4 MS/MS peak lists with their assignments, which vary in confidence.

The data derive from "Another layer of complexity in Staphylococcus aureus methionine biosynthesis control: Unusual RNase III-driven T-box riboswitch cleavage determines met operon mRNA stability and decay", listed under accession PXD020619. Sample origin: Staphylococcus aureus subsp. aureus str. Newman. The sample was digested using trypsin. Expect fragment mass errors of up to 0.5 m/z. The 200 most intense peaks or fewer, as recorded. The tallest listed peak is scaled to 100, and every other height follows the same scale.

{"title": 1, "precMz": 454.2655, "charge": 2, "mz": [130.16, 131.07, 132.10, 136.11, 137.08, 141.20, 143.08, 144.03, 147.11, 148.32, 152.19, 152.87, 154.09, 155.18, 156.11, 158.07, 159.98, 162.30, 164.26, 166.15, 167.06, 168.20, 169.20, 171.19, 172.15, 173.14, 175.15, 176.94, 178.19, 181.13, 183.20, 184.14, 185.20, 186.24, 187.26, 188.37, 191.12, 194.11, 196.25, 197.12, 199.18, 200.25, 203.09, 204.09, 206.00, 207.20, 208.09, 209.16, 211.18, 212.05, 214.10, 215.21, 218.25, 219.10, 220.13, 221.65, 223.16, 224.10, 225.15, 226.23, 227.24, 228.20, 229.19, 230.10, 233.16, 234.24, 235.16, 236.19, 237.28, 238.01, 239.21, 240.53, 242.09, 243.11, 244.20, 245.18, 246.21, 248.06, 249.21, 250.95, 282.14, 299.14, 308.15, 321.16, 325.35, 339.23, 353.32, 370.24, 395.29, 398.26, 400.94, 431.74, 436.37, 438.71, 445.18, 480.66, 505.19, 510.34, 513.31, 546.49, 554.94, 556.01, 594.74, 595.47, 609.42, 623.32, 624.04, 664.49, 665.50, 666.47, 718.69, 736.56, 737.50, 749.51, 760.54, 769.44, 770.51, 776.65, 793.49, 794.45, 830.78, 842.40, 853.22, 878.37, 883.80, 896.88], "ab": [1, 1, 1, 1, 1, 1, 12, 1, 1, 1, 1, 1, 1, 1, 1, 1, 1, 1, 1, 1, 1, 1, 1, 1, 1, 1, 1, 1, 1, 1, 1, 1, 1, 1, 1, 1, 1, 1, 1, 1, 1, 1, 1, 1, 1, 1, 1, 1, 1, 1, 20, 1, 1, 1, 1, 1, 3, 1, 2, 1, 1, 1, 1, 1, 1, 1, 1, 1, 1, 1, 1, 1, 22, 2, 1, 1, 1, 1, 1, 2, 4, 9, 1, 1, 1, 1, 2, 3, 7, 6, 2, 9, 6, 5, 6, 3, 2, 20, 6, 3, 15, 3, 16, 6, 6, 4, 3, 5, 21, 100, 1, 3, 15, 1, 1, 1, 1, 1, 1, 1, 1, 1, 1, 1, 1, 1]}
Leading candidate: no peptide assigned

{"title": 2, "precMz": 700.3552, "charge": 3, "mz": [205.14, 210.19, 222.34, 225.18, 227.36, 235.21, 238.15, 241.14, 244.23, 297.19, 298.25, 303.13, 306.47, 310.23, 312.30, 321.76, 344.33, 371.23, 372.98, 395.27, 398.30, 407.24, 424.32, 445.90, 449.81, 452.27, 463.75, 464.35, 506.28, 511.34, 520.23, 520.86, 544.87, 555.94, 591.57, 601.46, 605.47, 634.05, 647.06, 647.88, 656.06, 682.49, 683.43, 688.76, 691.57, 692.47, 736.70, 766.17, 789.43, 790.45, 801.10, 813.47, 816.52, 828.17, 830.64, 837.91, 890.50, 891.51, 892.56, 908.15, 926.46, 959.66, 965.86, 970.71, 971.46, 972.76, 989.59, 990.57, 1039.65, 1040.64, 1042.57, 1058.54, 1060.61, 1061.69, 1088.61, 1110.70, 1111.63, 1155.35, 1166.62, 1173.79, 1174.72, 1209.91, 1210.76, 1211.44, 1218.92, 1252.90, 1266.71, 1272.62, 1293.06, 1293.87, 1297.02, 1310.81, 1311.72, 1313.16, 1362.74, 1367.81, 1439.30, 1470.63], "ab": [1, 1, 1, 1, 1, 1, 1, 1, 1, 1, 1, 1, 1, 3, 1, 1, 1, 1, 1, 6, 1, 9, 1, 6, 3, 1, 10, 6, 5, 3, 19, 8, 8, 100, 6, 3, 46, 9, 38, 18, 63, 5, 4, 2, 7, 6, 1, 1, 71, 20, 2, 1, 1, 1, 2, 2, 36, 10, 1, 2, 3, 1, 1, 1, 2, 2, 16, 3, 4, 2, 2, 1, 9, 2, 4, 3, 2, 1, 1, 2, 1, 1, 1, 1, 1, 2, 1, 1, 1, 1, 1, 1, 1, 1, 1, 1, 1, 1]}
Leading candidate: (cam)-YRPHSDIIAVTPSEETAR (speculative, 20%); YRPH(cam)SDIIAVTPSEETAR (speculative, 15%)
The peaks do not settle the modification site.
Peak annotations for the first candidate:
789.43: y7
395.27: y7^2+
890.50: y8
445.90: y8^2+
989.59: y9
1060.61: y10
1173.79: y11
407.24: b6^2+
926.46: b7
463.75: b7^2+
1039.65: b8
520.23: b8^2+
1110.70: b9
555.94: b9^2+
656.06: b11^2+
647.06: b11-H2O^2+
605.47: y5 or b10^2+
790.45: y7 isotope
891.51: y8 isotope
990.57: y9 isotope
1040.64: b8 isotope
1061.69: y10 isotope
1111.63: b9 isotope
1174.72: y11 isotope

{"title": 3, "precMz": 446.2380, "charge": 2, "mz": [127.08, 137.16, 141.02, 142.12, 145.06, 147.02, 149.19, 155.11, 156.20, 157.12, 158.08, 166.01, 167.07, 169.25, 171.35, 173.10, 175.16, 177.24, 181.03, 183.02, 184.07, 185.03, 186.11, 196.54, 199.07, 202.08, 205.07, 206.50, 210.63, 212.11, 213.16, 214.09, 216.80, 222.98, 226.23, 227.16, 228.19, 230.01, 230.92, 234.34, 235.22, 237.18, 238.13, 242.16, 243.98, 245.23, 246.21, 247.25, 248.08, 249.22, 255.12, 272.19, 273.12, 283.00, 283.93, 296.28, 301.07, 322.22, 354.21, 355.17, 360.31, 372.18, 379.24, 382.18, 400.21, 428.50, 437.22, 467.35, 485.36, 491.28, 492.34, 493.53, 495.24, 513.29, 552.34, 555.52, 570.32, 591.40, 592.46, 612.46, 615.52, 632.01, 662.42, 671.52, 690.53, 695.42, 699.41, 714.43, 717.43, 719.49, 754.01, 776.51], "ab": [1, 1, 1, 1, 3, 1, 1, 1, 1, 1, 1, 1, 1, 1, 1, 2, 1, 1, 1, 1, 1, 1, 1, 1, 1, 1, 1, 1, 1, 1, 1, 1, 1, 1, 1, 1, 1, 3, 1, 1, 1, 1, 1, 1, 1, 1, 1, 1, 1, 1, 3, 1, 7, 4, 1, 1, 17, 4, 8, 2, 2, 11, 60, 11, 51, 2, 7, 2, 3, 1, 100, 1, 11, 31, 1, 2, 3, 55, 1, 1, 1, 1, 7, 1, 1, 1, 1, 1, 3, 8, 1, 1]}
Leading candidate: N(deam)GGAVIGFR (firm, 99%)
Precursor mass error: +0.5 ppm
Matched intensity: 91%
Taxon: Staphylococcus aureus
Peak annotations:
322.22: y2
379.24: y3
492.34: y4
591.40: y5
662.42: y6
719.49: y7
173.10: b2
230.01: b3
301.07: b4
400.21: b5
513.29: b6
570.32: b7
717.43: b8
283.00: b4-H2O
382.18: b5-H2O
495.24: b6-H2O
145.06: a2
273.12: a4
372.18: a5
485.36: a6
437.22: p-H2O^2+
493.53: y4 isotope
592.46: y5 isotope

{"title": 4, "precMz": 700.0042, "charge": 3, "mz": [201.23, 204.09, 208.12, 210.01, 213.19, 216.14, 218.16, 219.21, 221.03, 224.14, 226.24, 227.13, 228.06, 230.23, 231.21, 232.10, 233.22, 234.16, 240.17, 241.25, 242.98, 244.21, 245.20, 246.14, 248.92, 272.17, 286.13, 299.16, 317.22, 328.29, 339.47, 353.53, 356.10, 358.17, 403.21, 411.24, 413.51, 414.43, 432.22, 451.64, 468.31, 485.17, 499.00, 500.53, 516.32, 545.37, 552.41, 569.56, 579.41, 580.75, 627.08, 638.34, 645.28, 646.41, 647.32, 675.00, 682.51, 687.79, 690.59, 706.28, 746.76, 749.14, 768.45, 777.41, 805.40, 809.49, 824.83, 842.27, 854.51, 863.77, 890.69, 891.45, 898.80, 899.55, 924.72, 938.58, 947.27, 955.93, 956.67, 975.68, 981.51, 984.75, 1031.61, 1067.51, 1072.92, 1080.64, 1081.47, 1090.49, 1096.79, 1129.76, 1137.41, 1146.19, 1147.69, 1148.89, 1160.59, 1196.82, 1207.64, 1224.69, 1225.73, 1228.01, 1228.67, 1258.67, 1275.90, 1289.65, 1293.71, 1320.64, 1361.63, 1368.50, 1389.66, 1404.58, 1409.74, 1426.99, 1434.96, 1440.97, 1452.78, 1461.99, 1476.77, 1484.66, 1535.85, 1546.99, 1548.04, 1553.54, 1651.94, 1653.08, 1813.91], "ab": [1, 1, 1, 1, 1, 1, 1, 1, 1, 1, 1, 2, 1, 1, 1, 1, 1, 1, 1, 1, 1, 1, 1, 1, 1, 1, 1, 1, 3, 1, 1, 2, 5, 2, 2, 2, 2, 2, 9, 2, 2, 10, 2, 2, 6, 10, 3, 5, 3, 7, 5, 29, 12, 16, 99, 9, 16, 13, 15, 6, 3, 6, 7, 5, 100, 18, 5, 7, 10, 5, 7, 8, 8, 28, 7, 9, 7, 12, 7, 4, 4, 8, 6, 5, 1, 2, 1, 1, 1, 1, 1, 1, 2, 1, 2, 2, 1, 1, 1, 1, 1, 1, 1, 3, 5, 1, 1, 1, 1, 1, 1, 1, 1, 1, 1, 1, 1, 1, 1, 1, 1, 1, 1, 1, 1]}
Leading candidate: (cam)-SFREEVPEEEYTIDIGK (tentative, 60%); SFRE(cam)EVPEEEYTIDIGK (speculative, 5%); SFREE(cam)VPEEEYTIDIGK (speculative, 5%)
The peaks do not settle the modification site.
Peak annotations for the first candidate:
317.22: y3
432.22: y4
545.37: y5
646.41: y6
809.49: y7
938.58: y8
1067.51: y9
1293.71: y11
647.32: y11^2+
706.28: b5
805.40: b6
403.21: b6^2+
1031.61: b8
516.32: b8^2+
580.75: b9^2+
1289.65: b10
645.28: b10^2+
891.45: b14^2+
638.34: y11-H2O^2+
687.79: y12-H2O^2+
768.45: b12-H2O^2+
824.83: b13-H2O^2+